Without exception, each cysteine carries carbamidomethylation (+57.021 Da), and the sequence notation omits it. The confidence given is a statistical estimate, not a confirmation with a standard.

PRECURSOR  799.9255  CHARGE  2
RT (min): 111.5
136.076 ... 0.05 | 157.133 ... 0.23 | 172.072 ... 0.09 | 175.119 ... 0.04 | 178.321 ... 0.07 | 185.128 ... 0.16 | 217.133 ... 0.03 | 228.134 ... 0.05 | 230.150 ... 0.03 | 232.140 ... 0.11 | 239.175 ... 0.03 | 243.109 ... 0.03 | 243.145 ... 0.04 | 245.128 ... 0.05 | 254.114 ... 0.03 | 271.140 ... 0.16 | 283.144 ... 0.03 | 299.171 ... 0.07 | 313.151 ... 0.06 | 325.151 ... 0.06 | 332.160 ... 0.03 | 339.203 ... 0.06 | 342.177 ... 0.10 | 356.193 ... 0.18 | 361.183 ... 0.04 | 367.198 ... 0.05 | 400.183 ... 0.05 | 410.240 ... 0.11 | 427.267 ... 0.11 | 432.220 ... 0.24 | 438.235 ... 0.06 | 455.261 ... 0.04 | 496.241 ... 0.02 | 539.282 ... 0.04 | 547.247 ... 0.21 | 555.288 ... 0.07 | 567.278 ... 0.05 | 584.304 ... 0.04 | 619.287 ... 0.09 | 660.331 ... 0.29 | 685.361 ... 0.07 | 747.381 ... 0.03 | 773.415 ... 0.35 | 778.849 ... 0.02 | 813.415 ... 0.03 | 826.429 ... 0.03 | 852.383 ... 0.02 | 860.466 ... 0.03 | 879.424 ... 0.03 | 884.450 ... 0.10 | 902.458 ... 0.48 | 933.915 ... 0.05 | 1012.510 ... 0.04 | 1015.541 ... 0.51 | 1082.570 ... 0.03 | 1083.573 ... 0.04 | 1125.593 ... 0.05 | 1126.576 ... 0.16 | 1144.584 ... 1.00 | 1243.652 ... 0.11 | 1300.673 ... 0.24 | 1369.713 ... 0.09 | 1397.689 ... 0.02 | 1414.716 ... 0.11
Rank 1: ALNGVELEILDAEGR
Confidence in the match: 0.99
Alternative assignments: none close
Chemical formula: C68H115N19O25
Bond coverage: 13 of 14
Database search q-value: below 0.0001
Order not fixed by the main ion series: A1-L2
Peaks accounted for: a2 157.133, int. NG 172.072, y1 175.119, b2 185.128, int. LN 228.134, y2 232.140, int. NGV 271.140, b3 299.171, b4 356.193, y3 361.183, int. NGVE 400.183, a5 427.267, y4 432.220, b5-NH3 438.235, b5 455.261, y5 547.247, b6-NH3 567.278, b6 584.304, y6 660.331, y7 773.415, b8 826.429, y8-H2O 884.450, y8 902.458, y9 1015.541, y10-H2O 1126.576, y10 1144.584, y11 1243.652, y12 1300.673, y13-NH3 1397.689, y13 1414.716

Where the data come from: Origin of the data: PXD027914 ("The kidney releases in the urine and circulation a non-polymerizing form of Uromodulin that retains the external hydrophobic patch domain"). Conditions of this sample: organism: Homo sapiens; method: Orbitrap Fusion Lumos, trypsin digest, EThcD. Enzyme used for proteolysis: trypsin. Fragmentation type: HCD.